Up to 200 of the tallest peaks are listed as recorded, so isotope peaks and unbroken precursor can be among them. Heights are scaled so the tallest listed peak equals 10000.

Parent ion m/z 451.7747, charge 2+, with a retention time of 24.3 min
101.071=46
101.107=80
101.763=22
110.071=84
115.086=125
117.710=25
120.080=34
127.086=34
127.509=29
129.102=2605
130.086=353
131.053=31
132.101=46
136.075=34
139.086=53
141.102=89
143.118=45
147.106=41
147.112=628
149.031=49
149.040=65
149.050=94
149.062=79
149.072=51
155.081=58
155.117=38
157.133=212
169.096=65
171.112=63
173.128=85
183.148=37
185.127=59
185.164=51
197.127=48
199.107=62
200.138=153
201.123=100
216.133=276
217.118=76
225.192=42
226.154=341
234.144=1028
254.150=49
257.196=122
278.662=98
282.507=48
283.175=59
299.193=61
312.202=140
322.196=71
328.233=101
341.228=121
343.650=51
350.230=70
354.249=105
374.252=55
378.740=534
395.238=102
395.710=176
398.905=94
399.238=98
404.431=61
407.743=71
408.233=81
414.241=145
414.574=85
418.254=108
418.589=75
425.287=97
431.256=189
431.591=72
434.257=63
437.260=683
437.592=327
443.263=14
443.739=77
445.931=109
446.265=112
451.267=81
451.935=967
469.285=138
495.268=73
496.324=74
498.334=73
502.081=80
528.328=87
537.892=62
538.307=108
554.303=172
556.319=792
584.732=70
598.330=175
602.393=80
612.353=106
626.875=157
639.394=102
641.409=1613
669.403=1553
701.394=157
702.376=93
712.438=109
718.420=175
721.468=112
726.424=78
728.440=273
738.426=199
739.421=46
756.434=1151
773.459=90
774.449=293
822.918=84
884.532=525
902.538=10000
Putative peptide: AIRQSISK
Probability: 99%
Modified residues: none
Bond coverage: 6 of 7
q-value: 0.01
Protein: Small ribosomal subunit protein uS9 (RPS16, P62249)
Residues: 83-90
Residues whose order the peaks leave open: A1-I2
Fragment annotation:
101.071  imm Q
101.107  imm K
129.102  y1-18
130.086  y1-17
147.112  y1
157.133  a2
185.127  b2
216.133  y2-18
217.118  y2-17
234.144  y2
278.662  b5(2+)
341.228  b3
407.743  y7-17(2+)
434.257  y4
443.263  precursor-17(2+)
469.285  b4
528.328  a5
538.307  b5-18
556.319  b5
641.409  a6
669.403  b6
701.394  y6-17
718.420  y6
728.440  a7
738.426  b7-18
756.434  b7
902.538  precursor

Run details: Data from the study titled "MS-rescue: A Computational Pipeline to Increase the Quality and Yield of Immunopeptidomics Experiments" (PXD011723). The sample comes from Homo sapiens. The peptides went into the measurement without being digested by a protease. The instrument in this experiment was Orbitrap Fusion Lumos.